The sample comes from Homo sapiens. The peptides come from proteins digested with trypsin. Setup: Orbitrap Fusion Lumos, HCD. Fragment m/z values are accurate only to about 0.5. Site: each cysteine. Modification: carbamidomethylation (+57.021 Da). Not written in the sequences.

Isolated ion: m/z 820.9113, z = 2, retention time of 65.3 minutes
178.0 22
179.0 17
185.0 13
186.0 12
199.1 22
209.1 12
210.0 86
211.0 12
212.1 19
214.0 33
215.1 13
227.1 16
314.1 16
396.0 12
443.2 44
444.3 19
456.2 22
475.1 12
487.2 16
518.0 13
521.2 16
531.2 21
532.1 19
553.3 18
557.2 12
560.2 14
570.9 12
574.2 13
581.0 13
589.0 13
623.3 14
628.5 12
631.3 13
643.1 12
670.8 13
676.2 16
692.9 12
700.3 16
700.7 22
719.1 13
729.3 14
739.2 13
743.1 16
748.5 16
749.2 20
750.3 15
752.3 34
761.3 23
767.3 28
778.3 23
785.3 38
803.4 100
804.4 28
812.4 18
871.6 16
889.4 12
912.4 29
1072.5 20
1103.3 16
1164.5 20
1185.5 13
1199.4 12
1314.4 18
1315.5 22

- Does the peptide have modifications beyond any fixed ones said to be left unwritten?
  No modifications to list.

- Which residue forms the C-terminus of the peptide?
  Residue: lysine (K).

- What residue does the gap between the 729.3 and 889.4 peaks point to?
  The interval measures 160.1 and matches cysteine (C) with carbamidomethylation, residue mass 160.0.

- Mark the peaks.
  443.2: y4, 752.3: y7, 912.4: y8, 1072.5: y9, 1185.5: y10, 1314.4: y11, 214.0: b2, 456.2: b4, 729.3: b6, 889.4: b7

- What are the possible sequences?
  NVIELCCPPDPAKK
Posterior probability: 99%

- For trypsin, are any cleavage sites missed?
  No cut occurred after K13, so the count is 1.

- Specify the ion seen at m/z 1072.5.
  Peak m/z 1072.5 -> y9: the last 9 residues (CCPPDPAKK), charge 1+.

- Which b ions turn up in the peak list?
  b2, b4, b6 and b7.

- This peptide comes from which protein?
  tRNA (uracil-5-)-methyltransferase homolog B (TRMT2B, Q96GJ1), residues 460 to 473.